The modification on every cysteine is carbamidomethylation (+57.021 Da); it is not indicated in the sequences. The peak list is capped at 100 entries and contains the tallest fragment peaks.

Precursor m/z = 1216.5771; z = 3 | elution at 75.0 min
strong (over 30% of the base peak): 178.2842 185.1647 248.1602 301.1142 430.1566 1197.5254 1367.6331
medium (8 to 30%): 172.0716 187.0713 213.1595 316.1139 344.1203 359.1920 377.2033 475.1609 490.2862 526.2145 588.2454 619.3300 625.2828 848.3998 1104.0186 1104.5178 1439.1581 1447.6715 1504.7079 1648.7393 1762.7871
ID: VLNGEEINNDMLVSMLLNSGHGIFSDNDELETK
Probability correct: 90%
Not ruled out: none
Modified residues: none | Theoretical neutral mass: 3646.7131 Da | Share of listed intensity explained: 75% | Backbone bonds with an ion: 11 of 32 | Taxon: Escherichia coli
Peak labels: int(NG) at 172.07, a2+ at 185.16, int(GE) at 187.07, b2+ at 213.16, y2+ at 248.16, int(NGE) at 301.11, int(GEE) at 316.11, int(NND) at 344.12, y3-H2O+ at 359.19, y3+ at 377.20, int(NGEE) at 430.16, int(NNDM) at 475.16, y4+ at 490.29, y5+ at 619.33, b6-NH3+ at 625.28, y7+ at 848.40, y20++ at 1104.02, y20++ M+1 at 1104.52, y10+ at 1197.53, y12+ at 1367.63, y15+ at 1648.74, y16+ at 1762.79

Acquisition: Origin (species): Escherichia coli. Anti-FLAG pulldown with TEV elution; sulfo-SDA crosslinking (50-1000 µM) with UV stimulation at 365 nm; LysC/trypsin digestion; Superdex peptide SEC fractionation; nanoLC on 50 cm EASY-Spray C18; Orbitrap Fusion Lumos DDA with HCD; xiSEARCH. Sample details: run type: fraction series; strain: K12; material: affinity pull-down eluate from cell lysate; genotype: SPA-tagged nusG; treatment: anti-FLAG pull-down, bait NusG; extract: sulfo-SDA crosslinked tryptic peptides, peptide size exclusion fraction; fraction: SEC fraction 06. Enzyme: trypsin. The data come from Orbitrap Fusion Lumos.